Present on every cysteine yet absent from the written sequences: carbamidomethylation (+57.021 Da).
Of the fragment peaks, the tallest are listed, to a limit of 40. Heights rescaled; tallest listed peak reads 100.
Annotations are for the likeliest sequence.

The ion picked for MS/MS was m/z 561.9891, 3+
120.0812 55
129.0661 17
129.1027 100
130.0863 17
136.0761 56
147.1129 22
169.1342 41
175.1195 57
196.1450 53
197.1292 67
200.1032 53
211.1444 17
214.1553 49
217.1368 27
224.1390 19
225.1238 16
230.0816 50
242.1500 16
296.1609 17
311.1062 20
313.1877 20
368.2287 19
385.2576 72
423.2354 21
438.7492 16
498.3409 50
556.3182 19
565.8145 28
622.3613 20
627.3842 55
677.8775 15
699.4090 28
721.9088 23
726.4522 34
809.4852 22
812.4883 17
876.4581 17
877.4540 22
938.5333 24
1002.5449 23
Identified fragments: 175.1195 y(1); 200.1032 AQ internal; 211.1444 LP internal; 214.1553 a(2); 224.1390 b(2)-H2O; 225.1238 b(2)-NH3; 242.1500 b(2); 296.1609 b(3)-NH3; 313.1877 b(3); 368.2287 y(3)-NH3; 385.2576 y(3); 423.2354 b(4)-H2O; 498.3409 y(4); 556.3182 parent-NH3+++; 565.8145 y(9)++; 622.3613 y(10)++; 627.3842 y(5); 677.8775 y(11)-NH3++; 721.9088 y(12)++; 726.4522 y(6); 809.4852 y(7)-CH4SO; 938.5333 y(8)-CH4SO
Best candidate: QLAQIKEM[Oxidation]VELPLR [0.99]
Mods: oxidation on M8
Elemental formula: C74H130N20O22S
Bond coverage: 9 of 13
Taxon: Mus musculus
Measured neutral mass: 1682.945 Da

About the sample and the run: Sample species: Mus musculus. Sample details: strain: GAN-KP gastric cancer cells; material: extracellular vesicles from conditioned medium. The proteins underwent trypsin digestion. For these measurements the instrument was Q Exactive.